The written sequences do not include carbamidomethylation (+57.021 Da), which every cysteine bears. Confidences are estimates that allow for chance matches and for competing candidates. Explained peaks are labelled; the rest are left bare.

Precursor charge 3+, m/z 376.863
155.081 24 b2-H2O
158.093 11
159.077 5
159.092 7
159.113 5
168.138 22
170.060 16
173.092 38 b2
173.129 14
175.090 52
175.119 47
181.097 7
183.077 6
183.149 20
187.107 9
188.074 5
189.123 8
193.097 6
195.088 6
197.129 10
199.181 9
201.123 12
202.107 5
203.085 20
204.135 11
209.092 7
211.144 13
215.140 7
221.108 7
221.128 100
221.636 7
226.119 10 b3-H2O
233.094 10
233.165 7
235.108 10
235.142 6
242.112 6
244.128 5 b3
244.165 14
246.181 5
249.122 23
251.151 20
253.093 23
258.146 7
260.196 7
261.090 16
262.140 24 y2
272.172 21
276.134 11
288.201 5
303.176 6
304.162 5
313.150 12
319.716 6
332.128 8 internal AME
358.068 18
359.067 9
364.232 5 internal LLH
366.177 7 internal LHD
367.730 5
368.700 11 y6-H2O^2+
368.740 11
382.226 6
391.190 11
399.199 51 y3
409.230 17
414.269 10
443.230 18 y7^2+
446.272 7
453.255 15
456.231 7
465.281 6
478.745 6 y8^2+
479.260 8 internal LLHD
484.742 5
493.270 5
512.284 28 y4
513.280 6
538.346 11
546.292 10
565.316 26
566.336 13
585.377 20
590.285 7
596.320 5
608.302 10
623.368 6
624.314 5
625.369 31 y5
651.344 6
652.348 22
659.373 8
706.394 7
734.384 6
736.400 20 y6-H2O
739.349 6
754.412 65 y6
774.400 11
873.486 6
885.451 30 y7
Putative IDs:
1. ATAMELLHDK: 99%
Chemical formula: C48H81N13O16S | Explained intensity: 28% | Cleavages seen: 7 of 9 | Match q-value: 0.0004 | Observed mass: 1127.567 Da

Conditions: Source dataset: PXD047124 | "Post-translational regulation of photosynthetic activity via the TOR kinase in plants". The sample was sourced from Nicotiana benthamiana. Sample conditions: material: leaf; treatment: biotin labelling; extract: streptavidin enrichment of biotinylated proteins. The digest was prepared with trypsin. Measured on Q Exactive (HCD).